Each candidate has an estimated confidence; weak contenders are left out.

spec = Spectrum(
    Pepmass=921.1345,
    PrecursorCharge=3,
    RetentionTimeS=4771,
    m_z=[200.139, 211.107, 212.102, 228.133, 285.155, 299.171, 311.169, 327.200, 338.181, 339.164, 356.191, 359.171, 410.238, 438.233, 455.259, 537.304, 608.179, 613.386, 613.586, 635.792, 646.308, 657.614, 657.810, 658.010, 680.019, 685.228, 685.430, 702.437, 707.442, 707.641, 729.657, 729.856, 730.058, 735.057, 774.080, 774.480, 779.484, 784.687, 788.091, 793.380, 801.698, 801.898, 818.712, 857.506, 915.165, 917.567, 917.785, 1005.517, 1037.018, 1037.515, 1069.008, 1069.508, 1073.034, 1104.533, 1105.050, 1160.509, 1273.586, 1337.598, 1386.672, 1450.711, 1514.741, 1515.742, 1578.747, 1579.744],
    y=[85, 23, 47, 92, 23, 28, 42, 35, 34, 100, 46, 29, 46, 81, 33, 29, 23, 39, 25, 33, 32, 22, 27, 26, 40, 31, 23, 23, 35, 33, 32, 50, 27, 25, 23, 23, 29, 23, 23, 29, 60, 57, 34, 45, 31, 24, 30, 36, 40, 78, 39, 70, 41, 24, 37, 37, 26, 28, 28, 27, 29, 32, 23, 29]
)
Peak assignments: 200.139 (a2); 211.107 (b2-NH3); 228.133 (b2); 285.155 (b3); 327.200 (internal VGAV); 338.181 (b4-H2O); 339.164 (b4-NH3); 356.191 (b4); 359.171 (internal PNF); 438.233 (b5-NH3); 455.259 (b5); 537.304 (b6-NH3); 646.308 (y6); 793.380 (y7); 1069.008 (y19²⁺); 1069.508 (y19²⁺+i); 1104.533 (y20²⁺); 1160.509 (y10-CH4SO); 1273.586 (y11-CH4SO); 1337.598 (y11); 1386.672 (y12-CH4SO); 1514.741 (y14-CH4SO); 1515.742 (y14-CH4SO+i); 1578.747 (y14); 1579.744 (y14+i)
Peptide call: QVGAVVAPNFSLGAILM[+15.9949]M[+15.9949]HFAEEAAR, fairly high
Elemental formula: C122H193N33O36S2
Intensity explained: 44%
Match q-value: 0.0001
Order taken from the database: Q1-V2, P8-L12, G13-I15, L16-H19, A21-R26

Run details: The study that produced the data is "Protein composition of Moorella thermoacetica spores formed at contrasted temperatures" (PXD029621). Sample origin: Moorella thermoacetica ATCC 39073. Conditions of this sample: strain: ATCC 39073; material: spores; treatment: sporulation at 55 °C; medium: meat liver agar; extract: total spore protein extract. Protease for the digest: trypsin. Acquisition: HCD on Exactive Plus.